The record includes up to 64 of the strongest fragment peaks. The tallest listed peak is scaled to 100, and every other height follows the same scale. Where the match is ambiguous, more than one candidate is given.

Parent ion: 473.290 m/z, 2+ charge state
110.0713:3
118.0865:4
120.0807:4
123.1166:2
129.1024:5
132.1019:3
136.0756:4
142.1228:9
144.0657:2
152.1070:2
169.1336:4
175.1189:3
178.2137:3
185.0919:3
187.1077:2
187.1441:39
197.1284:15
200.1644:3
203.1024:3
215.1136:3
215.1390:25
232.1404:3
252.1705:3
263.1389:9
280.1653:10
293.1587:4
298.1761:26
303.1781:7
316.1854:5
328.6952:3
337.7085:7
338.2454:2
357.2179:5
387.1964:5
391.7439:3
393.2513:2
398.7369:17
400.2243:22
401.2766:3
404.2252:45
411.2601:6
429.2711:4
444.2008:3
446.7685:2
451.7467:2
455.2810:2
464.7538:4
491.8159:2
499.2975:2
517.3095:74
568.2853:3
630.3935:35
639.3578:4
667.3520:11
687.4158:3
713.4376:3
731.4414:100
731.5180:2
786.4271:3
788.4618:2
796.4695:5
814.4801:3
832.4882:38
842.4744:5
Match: ITTLITAGR (0.99)
Modifications: none
Calculated mass: 944.5655 Da
Intensity explained: 71%
Bonds covered: 8 of 8
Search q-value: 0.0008
From protein: Helicase MOV-10 (MOV10, Q9HCE1)
Position in protein: 620-628
Annotation:
110.0713:3 (none)
118.0865:4 (none)
120.0807:4 (none)
123.1166:2 (none)
129.1024:5 (none)
132.1019:3 (none)
136.0756:4 (none)
142.1228:9 (none)
144.0657:2 (none)
152.1070:2 (none)
169.1336:4 (none)
175.1189:3 (y1)
178.2137:3 (none)
185.0919:3 (internal-TT-H2O)
187.1077:2 (none)
187.1441:39 (a2)
197.1284:15 (b2-H2O)
200.1644:3 (none)
203.1024:3 (internal-TT)
215.1136:3 (y2-NH3)
215.1390:25 (b2)
232.1404:3 (y2)
252.1705:3 (none)
263.1389:9 (none)
280.1653:10 (none)
293.1587:4 (none)
298.1761:26 (b3-H2O)
303.1781:7 (y3)
316.1854:5 (b3)
328.6952:3 (none)
337.7085:7 (none)
338.2454:2 (none)
357.2179:5 (y7-H2O 2+)
387.1964:5 (y4-NH3)
391.7439:3 (none)
393.2513:2 (none)
398.7369:17 (none)
400.2243:22 (none)
401.2766:3 (a4)
404.2252:45 (y4)
411.2601:6 (b4-H2O)
429.2711:4 (b4)
444.2008:3 (none)
446.7685:2 (none)
451.7467:2 (none)
455.2810:2 (none)
464.7538:4 (none)
491.8159:2 (none)
499.2975:2 (y5-H2O)
517.3095:74 (y5)
568.2853:3 (none)
630.3935:35 (y6)
639.3578:4 (none)
667.3520:11 (none)
687.4158:3 (none)
713.4376:3 (y7-H2O)
731.4414:100 (y7)
731.5180:2 (none)
786.4271:3 (none)
788.4618:2 (none)
796.4695:5 (none)
814.4801:3 (y8-H2O)
832.4882:38 (y8)
842.4744:5 (none)

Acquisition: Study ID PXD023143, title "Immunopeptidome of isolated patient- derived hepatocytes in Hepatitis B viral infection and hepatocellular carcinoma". Derived from Homo sapiens. These are peptides measured without any protease digest. Precursors were fragmented using HCD; instrument: Orbitrap Fusion Lumos.